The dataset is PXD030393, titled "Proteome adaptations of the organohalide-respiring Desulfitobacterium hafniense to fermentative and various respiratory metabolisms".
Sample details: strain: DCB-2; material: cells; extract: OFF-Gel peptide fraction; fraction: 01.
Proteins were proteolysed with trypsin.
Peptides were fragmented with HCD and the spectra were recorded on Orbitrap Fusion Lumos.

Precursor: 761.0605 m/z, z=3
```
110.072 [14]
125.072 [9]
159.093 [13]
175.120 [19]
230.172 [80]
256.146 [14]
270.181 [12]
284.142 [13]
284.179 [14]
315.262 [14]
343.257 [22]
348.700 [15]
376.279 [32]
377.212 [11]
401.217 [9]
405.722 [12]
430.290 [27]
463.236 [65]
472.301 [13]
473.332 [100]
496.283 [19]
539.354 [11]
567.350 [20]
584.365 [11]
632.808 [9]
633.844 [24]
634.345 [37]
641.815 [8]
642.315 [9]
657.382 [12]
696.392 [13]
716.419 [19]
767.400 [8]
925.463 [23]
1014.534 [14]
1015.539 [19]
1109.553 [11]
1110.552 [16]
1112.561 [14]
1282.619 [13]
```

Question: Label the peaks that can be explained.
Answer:
  376.279 y1
  473.332 y2
  716.419 y4
  343.257 b1
  430.290 b2
  567.350 b3
  284.179 b3(2+)
  696.392 b4
  348.700 b4(2+)
  377.212 b5(2+)
  405.722 b6(2+)
  925.463 b7
  463.236 b7(2+)
  1282.619 b10
  641.815 b10(2+)
  584.365 y3-18
  632.808 b10-18(2+)
  315.262 a1
  539.354 a3
  256.146 internal PW-28
  284.142 internal PW
  110.072 H immonium
  159.093 W immonium
  230.172 tag ion
  642.315 b10(2+)+i

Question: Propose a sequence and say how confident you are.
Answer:
1) (+229.16)-LSHEGGDLEDPWNEPK(+229.16) (0.99)

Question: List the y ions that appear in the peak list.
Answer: y1, y2 and y4.

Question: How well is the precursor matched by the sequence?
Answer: The error is +7.4 ppm, given a calculated m/z of 761.0549.

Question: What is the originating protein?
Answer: Argininosuccinate synthase (argG, B8FWX2), residues 182 to 197.

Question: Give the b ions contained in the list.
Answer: b1, b2, b3, b4, b5, b6, b7 and b10.